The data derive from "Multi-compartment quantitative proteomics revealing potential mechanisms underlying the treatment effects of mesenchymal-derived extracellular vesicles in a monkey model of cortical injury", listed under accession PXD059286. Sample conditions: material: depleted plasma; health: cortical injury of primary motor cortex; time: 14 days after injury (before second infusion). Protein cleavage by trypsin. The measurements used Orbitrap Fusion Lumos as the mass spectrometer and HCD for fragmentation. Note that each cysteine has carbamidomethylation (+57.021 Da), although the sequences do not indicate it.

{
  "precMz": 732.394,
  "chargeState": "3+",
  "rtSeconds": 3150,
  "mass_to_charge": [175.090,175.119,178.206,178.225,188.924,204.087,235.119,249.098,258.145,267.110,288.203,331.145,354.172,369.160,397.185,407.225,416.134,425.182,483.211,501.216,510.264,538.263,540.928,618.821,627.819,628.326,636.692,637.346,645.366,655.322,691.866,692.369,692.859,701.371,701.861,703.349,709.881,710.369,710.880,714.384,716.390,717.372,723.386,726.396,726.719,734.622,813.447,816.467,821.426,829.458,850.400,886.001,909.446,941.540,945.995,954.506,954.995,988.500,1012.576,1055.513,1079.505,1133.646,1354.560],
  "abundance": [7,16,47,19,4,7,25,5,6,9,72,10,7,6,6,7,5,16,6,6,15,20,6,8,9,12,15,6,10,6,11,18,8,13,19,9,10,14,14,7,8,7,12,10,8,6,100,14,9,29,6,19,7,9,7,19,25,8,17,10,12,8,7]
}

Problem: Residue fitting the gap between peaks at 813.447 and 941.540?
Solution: The gap amounts to 128.093; the matching residue is lysine (K) at residue mass 128.095.

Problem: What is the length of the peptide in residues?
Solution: The peptide has 20 residues.

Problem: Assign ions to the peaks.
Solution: y1 = 175.119; b4-H2O^2 = 204.087; int(EH-H2O) = 249.098; int(EK) = 258.145; int(EH) = 267.110; y2 = 288.203; a4 = 397.185; y7^2 = 407.225; b4 = 425.182; a5 = 510.264; b5 = 538.263; b12-H2O^2 = 618.821; b12^2 = 627.819; y5-NH3 = 628.326; y17^3 = 636.692; b13^2 = 691.866; b13^2 isotope = 692.369; y6 = 716.390; p-H2O^3 = 726.396; p-NH3^3 = 726.719; y7 = 813.447; y15^2 = 829.458; y16^2 = 886.001; y8 = 941.540; y9 = 1012.576; b10 = 1055.513

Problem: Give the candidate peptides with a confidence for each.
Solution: ASEHLSTLSEKAKPALEDLR [0.99]